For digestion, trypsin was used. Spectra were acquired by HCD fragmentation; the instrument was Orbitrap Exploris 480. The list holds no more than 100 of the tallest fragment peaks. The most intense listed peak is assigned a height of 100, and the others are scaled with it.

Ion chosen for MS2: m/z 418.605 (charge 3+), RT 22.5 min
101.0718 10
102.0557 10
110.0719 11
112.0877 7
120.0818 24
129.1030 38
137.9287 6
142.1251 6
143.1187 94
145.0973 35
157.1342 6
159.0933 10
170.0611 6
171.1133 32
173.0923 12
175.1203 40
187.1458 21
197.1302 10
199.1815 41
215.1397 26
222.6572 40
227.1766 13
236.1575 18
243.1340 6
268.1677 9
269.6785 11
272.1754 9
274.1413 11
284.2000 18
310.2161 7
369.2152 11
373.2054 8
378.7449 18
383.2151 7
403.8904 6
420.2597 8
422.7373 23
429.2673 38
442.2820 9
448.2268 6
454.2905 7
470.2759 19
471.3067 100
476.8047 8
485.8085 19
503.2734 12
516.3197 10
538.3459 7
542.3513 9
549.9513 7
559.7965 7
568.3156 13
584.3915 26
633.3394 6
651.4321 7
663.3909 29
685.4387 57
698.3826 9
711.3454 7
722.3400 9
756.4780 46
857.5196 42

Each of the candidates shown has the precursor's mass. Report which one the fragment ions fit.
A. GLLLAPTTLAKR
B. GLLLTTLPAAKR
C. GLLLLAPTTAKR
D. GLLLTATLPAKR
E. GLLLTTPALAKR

D, peptide GLLLTATLPAKR. Totals of matched b and y ions: 7 for A, 9 for B, 7 for C, 13 for D and 9 for E.

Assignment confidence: confident, 99%
Marked peaks: 471.3067 -> y4+ | 143.1187 -> a2+ | 685.4387 -> y6+ | 756.4780 -> y7+ | 857.5196 -> y8+ | 199.1815 -> int. LL-CO | 175.1203 -> y1+ | 429.2673 -> y8++ | 145.0973 -> int. TA-CO | 171.1133 -> b2+ | 584.3915 -> y5+ | 215.1397 -> int. LT | 187.1458 -> int. LT-CO | 485.8085 -> y9++ | 378.7449 -> y7++ | 236.1575 -> y4++ | 284.2000 -> b3+ | 227.1766 -> int. LL | 173.0923 -> int. TA | 274.1413 -> int. TAT | 197.1302 -> int. LT-H2O | 542.3513 -> y10++ | 420.2597 -> y8-H2O++ | 476.8047 -> y9-H2O++ | 112.0877 -> R-NH3 immonium